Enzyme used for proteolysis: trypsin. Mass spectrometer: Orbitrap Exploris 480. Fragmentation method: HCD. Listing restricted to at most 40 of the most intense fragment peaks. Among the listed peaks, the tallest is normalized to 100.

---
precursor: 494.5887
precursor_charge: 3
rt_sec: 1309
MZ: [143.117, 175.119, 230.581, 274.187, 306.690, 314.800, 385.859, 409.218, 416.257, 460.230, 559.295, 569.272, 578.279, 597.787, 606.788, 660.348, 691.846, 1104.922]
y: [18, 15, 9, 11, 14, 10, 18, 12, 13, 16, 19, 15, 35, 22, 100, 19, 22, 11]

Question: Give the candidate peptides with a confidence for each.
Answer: VGIGPSSSHTVGPMR
Probability correct: 99%

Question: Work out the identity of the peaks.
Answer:
| m/z | ion |
|---|---|
| 175.12 | y1 |
| 460.23 | y4 |
| 559.30 | y5 |
| 660.35 | y6 |
| 578.28 | y11++ |
| 606.79 | y12++ |
| 691.85 | y14++ |
| 569.27 | y11-H2O++ |
| 597.79 | y12-H2O++ |

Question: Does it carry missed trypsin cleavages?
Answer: No site was missed.

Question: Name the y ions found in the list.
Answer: y1, y4, y5, y6, y11, y12 and y14.

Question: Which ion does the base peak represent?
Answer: That's y12++ at m/z 606.788, in other words the last 12 residues (GPSSSHTVGPMR), charge 2+.